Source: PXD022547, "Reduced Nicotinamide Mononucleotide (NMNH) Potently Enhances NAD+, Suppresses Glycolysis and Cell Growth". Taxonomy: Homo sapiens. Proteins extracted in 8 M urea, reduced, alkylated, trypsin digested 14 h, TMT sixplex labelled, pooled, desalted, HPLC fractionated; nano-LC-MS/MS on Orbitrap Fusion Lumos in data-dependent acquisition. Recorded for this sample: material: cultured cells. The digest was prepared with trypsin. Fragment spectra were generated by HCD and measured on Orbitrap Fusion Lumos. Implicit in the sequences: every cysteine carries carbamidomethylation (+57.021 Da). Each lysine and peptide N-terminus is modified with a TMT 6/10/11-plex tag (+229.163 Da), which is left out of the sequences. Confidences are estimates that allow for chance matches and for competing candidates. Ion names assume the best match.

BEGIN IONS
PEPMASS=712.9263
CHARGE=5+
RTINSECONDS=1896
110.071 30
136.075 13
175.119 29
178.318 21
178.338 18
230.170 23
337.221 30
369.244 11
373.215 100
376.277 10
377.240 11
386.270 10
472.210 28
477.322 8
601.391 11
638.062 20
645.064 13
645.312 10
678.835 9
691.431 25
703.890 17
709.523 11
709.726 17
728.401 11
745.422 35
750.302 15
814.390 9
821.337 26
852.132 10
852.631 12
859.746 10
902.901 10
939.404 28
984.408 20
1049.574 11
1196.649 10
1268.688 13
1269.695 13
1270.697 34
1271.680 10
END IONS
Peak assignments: 110.071 Imm-H | 136.075 Imm-Y | 175.119 y1 | 230.170 cleaved tag | 373.215 b4 2+ | 386.270 b1 | 472.210 y3 | 709.523 precursor-NH3 5+ | 709.726 precursor-NH3 5+ isotope | 728.401 b4-NH3 | 745.422 b4 | 750.302 y5 | 821.337 y6 | 859.746 b17 3+ | 939.404 y20 3+ | 984.408 y7
ID: RPFDPNDRCYECGEKGHYAYDCHR - highly likely, 90%
Modified residues: only the fixed ones; Cleavages seen: 7 of 23; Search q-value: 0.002; Neutral mass: 3559.595 Da; Residues whose order the peaks leave open: P2-D4, P5-H17, Y20-D21, C22-H23